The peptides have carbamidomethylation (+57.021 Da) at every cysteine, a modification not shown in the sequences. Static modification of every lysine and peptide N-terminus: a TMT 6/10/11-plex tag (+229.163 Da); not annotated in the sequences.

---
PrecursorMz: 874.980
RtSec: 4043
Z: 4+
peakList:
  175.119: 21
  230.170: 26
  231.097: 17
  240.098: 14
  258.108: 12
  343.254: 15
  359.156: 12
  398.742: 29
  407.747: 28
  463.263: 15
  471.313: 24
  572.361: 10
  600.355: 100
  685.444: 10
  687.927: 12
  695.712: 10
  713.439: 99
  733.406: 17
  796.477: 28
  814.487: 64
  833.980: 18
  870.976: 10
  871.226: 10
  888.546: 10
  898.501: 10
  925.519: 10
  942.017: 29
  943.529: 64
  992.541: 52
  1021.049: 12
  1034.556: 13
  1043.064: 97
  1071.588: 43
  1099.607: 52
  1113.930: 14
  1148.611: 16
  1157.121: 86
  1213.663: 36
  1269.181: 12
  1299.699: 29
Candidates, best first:
#1 IQEITEQLDITTSEYEKEKLNER - 0.99
Theoretical neutral mass: 3495.8917 Da; Matched intensity: 90%; Bond coverage: 17 of 22; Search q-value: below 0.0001; Source protein: 60 kDa heat shock protein, mitochondrial (Hspd1, P63038); Location: 371-393; Species: Mus musculus
Assignments: 175.119 [y1]; 888.546 [y5]; 687.927 [y7²⁺]; 833.980 [y9²⁺]; 898.501 [y10²⁺]; 942.017 [y11²⁺]; 992.541 [y12²⁺]; 1043.064 [y13²⁺]; 695.712 [y13³⁺]; 1099.607 [y14²⁺]; 733.406 [y14³⁺]; 1157.121 [y15²⁺]; 1213.663 [y16²⁺]; 343.254 [b1]; 471.313 [b2]; 600.355 [b3]; 713.439 [b4]; 814.487 [b5]; 943.529 [b6]; 1071.588 [b7]; 1299.699 [b9]; 1034.556 [y13-NH3²⁺]; 1148.611 [y15-NH3²⁺]; 1269.181 [y17-NH3²⁺]; 796.477 [b5-H2O]; 925.519 [b6-H2O]; 572.361 [a3]; 685.444 [a4]; 231.097 [int(TE)]; 240.098 [int(QE-H2O)]; 258.108 [int(QE)]; 359.156 [int(TEQ)]; 230.170 [cleaved tag]

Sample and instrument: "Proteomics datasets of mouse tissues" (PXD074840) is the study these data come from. Species sampled: Mus musculus. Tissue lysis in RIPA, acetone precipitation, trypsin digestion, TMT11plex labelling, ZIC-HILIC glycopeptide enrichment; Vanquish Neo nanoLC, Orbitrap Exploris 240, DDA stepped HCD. Conditions of this sample: strain: C57BL/6N; sex: male and female mixed in TMT set. Digested with trypsin. Instrument = Orbitrap Exploris 240; fragmentation = HCD.